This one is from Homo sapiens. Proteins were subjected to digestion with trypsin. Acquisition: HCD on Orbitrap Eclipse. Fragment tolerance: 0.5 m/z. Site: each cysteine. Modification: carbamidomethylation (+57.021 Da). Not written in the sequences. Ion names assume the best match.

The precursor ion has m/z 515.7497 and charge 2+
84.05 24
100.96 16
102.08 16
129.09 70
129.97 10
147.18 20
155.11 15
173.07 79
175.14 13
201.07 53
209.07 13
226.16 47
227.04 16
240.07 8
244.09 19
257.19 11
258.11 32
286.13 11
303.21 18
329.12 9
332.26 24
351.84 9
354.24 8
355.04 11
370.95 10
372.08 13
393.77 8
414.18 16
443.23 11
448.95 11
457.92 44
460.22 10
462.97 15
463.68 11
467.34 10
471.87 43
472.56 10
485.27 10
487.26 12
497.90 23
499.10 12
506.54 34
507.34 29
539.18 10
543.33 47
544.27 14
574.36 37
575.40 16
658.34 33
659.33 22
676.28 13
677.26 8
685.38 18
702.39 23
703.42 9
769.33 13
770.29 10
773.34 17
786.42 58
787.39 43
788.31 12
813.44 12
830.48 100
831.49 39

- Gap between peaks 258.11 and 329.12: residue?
  The interval measures 71.01 and matches alanine (A), residue mass 71.04.

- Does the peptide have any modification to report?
  No, nothing to report.

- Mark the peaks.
  147.18 [y(1) +K], 332.26 [y(3) +GQ], 460.22 [y(4) +Q], 574.36 [y(5) +N], 702.39 [y(6) +Q], 351.84 [y(6)++], 773.34 [y(7) +A], 830.48 [y(8) +G], 201.07 [b(2) +AE], 258.11 [b(3) +G], 329.12 [b(4) +A], 129.09 [y(1)-H2O], 257.19 [y(2)-H2O], 443.23 [y(4)-NH3], 685.38 [y(6)-NH3], 813.44 [y(8)-NH3], 240.07 [b(3)-H2O], 173.07 [a(2)], 506.54 [p-H2O++], 575.40 [y(5) M+1], 703.42 [y(6) M+1], 831.49 [y(8) M+1]

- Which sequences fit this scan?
  AEGAQNQGQK
Confidence: 0.99

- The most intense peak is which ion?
  The peak at m/z 830.48 is assigned to y(8), which represents the last 8 residues (GAQNQGQK), charge 1+.

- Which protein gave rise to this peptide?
  Ribosome-binding protein 1 (RRBP1, Q9P2E9), residues 502 to 511.